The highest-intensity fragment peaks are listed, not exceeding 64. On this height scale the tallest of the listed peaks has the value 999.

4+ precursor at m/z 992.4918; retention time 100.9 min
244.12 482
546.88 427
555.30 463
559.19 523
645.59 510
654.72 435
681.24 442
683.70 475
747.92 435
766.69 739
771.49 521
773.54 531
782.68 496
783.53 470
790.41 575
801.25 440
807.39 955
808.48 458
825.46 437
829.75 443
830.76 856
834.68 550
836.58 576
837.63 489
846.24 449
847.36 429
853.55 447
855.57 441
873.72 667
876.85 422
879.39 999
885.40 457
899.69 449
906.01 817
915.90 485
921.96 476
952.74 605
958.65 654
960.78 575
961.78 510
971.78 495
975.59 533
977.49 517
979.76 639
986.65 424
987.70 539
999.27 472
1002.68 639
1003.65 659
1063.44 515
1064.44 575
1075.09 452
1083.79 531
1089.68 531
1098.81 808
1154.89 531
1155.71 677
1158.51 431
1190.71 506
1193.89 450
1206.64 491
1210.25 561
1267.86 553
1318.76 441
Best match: NGPPGGGAAGAPVSQAQQLLAVAGKPAQDFEAEVNSC[Carbamidomethyl]FQK
ID confidence: strong, 90%
Other possibilities: nothing close
Elemental formula: C171H268N50O57S; Monoisotopic mass: 3965.9330 Da; Intensity explained: 9%; Backbone bonds with an ion: 4 of 39; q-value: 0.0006; Protein match: CCR4-Not complex component, Not1 protein (TGME49_291140, S8F3L0); Residues: 135-174; Species: Toxoplasma gondii
Peak labels:
b11+	807.39
b11+ isotope	808.48
b21++	921.96
b22++	971.78
y20++	1098.81

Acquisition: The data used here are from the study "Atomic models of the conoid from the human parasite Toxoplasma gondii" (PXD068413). The origin of the sample is Toxoplasma gondii. Proteolytic enzyme: trypsin. Instrument = Orbitrap Eclipse. Fragments were measured at unit resolution, so match them within 0.5 m/z.